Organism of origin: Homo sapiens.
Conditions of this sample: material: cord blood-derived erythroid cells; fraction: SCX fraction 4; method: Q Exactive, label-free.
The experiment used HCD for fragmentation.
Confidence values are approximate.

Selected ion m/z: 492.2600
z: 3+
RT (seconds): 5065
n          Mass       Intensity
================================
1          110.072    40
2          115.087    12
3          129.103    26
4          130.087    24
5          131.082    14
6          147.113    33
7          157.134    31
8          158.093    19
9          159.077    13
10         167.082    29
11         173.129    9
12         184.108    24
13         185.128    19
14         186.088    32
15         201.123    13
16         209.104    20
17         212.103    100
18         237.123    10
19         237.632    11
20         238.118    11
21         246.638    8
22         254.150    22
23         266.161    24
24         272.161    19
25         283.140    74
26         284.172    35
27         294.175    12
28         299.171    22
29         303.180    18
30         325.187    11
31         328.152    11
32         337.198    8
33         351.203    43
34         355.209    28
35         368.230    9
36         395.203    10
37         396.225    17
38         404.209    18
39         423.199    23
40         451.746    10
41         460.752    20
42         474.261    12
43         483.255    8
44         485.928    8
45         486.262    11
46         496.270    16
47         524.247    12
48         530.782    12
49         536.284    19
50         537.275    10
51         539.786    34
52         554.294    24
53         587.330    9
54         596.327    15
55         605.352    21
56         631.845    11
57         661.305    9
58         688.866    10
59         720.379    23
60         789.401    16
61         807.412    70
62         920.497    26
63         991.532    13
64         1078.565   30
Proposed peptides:
#1 PNALSALSDLHAHK picked at isotope +1 - 90%
Calculated mass: 1472.7736 Da; Matched intensity: 84%; Taxon: Homo sapiens; Measured neutral mass: 1473.758 Da (M+1 peak)
Fragment ions:
110.072 → immonium H
129.103 → y1-H2O
130.087 → y1-NH3
131.082 → SA-CO internal
147.113 → y1
157.134 → AL-CO internal
158.093 → NA-CO internal
159.077 → SA internal
173.129 → LS-CO internal
184.108 → a2
185.128 → AL internal
186.088 → NA internal
201.123 → LS internal
209.104 → HA internal
212.103 → b2
246.638 → y4^2
254.150 → ALS-H2O internal
266.161 → y2-H2O
272.161 → ALS internal
283.140 → b3
284.172 → y2
299.171 → NAL internal
303.180 → y5^2
337.198 → y3-H2O
355.209 → y3
368.230 → a4
395.203 → y7-H2O^2
396.225 → b4
404.209 → y7^2
451.746 → y8-H2O^2
460.752 → y8^2
474.261 → y4-H2O
483.255 → b5
485.928 → p-H2O^3
486.262 → p-NH3^3
496.270 → y9^2
530.782 → y10-H2O^2
536.284 → b6-H2O
539.786 → y10^2
554.294 → b6
596.327 → y11^2
605.352 → y5
631.845 → y12^2
688.866 → y13^2
720.379 → y6
789.401 → y7-H2O
807.412 → y7
920.497 → y8
991.532 → y9
1078.565 → y10